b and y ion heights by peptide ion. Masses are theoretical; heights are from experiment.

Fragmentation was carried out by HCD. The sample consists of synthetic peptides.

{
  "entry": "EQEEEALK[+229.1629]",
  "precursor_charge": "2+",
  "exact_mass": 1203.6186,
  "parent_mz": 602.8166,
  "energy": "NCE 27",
  "mz": [258.108, 376.276, 387.151, 489.360, 516.194, 560.397, 645.236, 689.440, 716.273, 818.482, 947.525],
  "intensity": [0.22, 1.00, 0.08, 0.68, 0.04, 0.58, 0.03, 0.27, 0.04, 0.12, 0.09],
  "annotation": ["b2", "y1", "b3", "y2", "b4", "y3", "b5", "y4", "b6", "y5", "y6"]
}

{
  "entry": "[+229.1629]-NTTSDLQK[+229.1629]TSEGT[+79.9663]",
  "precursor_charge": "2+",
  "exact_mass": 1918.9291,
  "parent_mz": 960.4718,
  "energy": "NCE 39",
  "mz": [344.213, 445.261, 546.308, 633.341, 673.888, 724.411, 748.367, 767.927, 832.449, 860.960, 861.452, 931.434, 989.510, 1059.492, 1172.576, 1287.603, 1374.635],
  "intensity": [1.00, 0.43, 0.08, 0.07, 0.11, 0.17, 0.30, 0.08, 0.24, 0.19, 0.29, 0.42, 0.13, 0.17, 0.52, 0.09, 0.17],
  "annotation": ["b1", "b2", "b3", "b4", "b8++", "b9++", "b5", "b10++", "b11++", "b12++", "b6", "y6", "b7", "y7", "y8", "y9", "y10"]
}

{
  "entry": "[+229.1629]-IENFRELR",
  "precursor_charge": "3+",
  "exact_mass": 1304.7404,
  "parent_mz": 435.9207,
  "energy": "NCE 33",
  "mz": [175.119, 288.203, 343.254, 360.711, 417.246, 417.733, 445.258, 472.297, 482.254, 509.780, 566.322, 586.340, 733.408],
  "intensity": [0.62, 1.00, 0.46, 0.08, 0.46, 0.46, 0.46, 0.54, 0.15, 0.62, 0.23, 0.38, 0.08],
  "annotation": ["y1", "y2", "b1", "y5++", "y3", "y6++", "b5++", "b2", "y7++", "b6++", "b7++", "b3", "b4"]
}

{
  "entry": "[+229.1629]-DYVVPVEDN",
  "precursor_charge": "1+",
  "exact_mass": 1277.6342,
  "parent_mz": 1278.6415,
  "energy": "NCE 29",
  "mz": [345.197, 377.130, 508.260, 573.251, 607.329, 672.320, 706.397, 803.450, 902.518, 1031.561, 1146.588],
  "intensity": [0.09, 0.02, 0.20, 0.15, 0.70, 0.03, 1.00, 0.03, 0.07, 0.04, 0.07],
  "annotation": ["b1", "y3", "b2", "y5", "b3", "y6", "b4", "b5", "b6", "b7", "b8"]
}

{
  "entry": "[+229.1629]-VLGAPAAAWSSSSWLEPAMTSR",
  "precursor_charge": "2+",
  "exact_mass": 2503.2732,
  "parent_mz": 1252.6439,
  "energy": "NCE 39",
  "mz": [175.119, 262.151, 329.239, 363.199, 442.323, 494.239, 499.344, 565.276, 570.381, 662.329, 667.434, 738.471, 791.372, 809.508, 880.545, 904.456, 1066.625, 1090.535, 1153.657, 1177.567, 1264.599, 1351.631, 1414.753, 1438.663, 1624.742, 1695.780, 1766.817, 1934.906],
  "intensity": [0.13, 0.05, 0.89, 0.05, 0.51, 0.04, 1.00, 0.02, 0.84, 0.84, 0.05, 0.19, 0.10, 0.19, 0.21, 0.08, 0.07, 0.08, 0.03, 0.05, 0.04, 0.09, 0.03, 0.13, 0.07, 0.06, 0.03, 0.09],
  "annotation": ["y1", "y2", "b1", "y3", "b2", "y4", "b3", "y5", "b4", "y6", "b5", "b6", "y7", "b7", "b8", "y8", "b9", "y9", "b10", "y10", "y11", "y12", "b13", "y13", "y14", "y15", "y16", "y18"]
}

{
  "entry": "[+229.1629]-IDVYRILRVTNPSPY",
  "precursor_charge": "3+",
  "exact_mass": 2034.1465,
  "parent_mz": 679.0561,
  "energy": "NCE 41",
  "mz": [182.081, 279.134, 343.254, 366.166, 438.761, 458.281, 463.219, 495.303, 551.845, 557.350, 629.895, 720.413, 729.953, 739.909, 786.975, 789.444, 835.501, 846.957, 879.017, 1046.563, 1159.647],
  "intensity": [0.04, 1.00, 0.11, 0.03, 0.10, 0.51, 0.02, 0.03, 0.05, 0.24, 0.03, 0.05, 0.05, 0.01, 0.10, 0.15, 0.05, 0.02, 0.03, 0.01, 0.03],
  "annotation": ["y1", "y2", "b1", "y3", "b5++", "b2", "y4", "b6++", "b7++", "b3", "b8++", "b4", "b10++", "y12++", "b11++", "y13++", "b12++", "y14++", "b13++", "y9", "y10"]
}

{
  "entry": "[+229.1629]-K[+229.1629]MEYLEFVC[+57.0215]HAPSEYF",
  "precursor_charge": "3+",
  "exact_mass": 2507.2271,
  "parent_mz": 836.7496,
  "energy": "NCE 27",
  "mz": [166.086, 294.218, 329.150, 424.259, 458.192, 505.791, 545.224, 562.333, 587.428, 626.854, 642.277, 700.388, 713.314, 749.923, 829.938, 847.511, 850.373, 898.467, 933.986, 1090.550, 1123.659, 1172.081, 1252.701, 1399.770, 1498.838, 1658.869],
  "intensity": [0.16, 0.04, 0.16, 0.16, 0.02, 0.11, 0.02, 0.13, 0.03, 0.38, 0.79, 0.49, 0.17, 0.64, 1.00, 0.02, 0.04, 0.71, 0.91, 0.12, 0.02, 0.03, 0.03, 0.04, 0.07, 0.05],
  "annotation": ["y1", "b1++", "y2", "b3++", "y3", "b4++", "y4", "b5++", "b1", "b6++", "y5", "b7++", "y6", "b8++", "b9++", "b3", "y7", "b10++", "b11++", "b14++", "b5", "b15++", "b6", "b7", "b8", "b9"]
}

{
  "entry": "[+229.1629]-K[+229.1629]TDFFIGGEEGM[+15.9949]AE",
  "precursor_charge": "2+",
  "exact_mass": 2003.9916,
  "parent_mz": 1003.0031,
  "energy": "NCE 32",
  "mz": [148.060, 219.098, 366.133, 423.154, 552.197, 587.428, 634.376, 662.887, 688.476, 727.408, 738.261, 791.930, 795.283, 803.503, 820.440, 893.958, 929.477, 950.571, 1097.640, 1210.724, 1267.745, 1324.767, 1453.809, 1582.852, 1639.873],
  "intensity": [0.05, 0.11, 0.12, 0.05, 0.03, 0.19, 0.20, 0.23, 0.06, 0.58, 0.02, 0.53, 0.06, 0.59, 1.00, 0.25, 0.07, 0.19, 0.39, 0.26, 0.12, 0.07, 0.09, 0.05, 0.02],
  "annotation": ["y1", "y2", "y3", "y4", "y5", "b1", "b7++", "b8++", "b2", "b9++", "y7", "b10++", "y8", "b3", "b11++", "b12++", "b13++", "b4", "b5", "b6", "b7", "b8", "b9", "b10", "b11"]
}

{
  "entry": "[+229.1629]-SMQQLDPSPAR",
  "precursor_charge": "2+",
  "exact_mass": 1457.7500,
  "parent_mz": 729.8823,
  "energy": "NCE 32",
  "mz": [175.119, 317.202, 343.209, 448.243, 527.294, 576.301, 704.360, 817.444, 932.471, 1011.522, 1116.556, 1142.562],
  "intensity": [0.04, 0.03, 0.01, 0.03, 1.00, 0.03, 0.04, 0.04, 0.84, 0.01, 0.02, 0.01],
  "annotation": ["y1", "b1", "y3", "b2", "y5", "b3", "b4", "b5", "b6", "y9", "b8", "y10"]
}

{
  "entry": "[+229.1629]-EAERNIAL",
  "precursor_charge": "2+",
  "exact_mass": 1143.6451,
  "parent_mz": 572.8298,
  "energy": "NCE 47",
  "mz": [132.102, 203.139, 358.200, 359.213, 415.222, 430.250, 471.764, 559.292, 586.367, 715.410, 786.447, 829.437],
  "intensity": [0.24, 0.18, 0.76, 0.60, 0.39, 1.00, 0.09, 0.85, 0.20, 0.07, 0.28, 0.05],
  "annotation": ["y1", "y2", "b4++", "b1", "b5++", "b2", "b6++", "b3", "y5", "y6", "y7", "b5"]
}